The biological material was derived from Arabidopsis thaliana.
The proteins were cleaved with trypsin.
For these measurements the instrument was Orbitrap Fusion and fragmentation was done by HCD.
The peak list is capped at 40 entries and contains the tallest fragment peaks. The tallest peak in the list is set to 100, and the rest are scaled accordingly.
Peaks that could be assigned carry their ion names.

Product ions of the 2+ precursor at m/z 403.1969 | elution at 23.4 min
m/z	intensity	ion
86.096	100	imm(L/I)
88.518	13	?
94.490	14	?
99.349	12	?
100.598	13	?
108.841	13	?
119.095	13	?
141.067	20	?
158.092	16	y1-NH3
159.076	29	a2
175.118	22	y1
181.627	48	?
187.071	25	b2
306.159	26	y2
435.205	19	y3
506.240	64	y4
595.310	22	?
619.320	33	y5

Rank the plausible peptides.
GEIAEMR
Confidence: 99%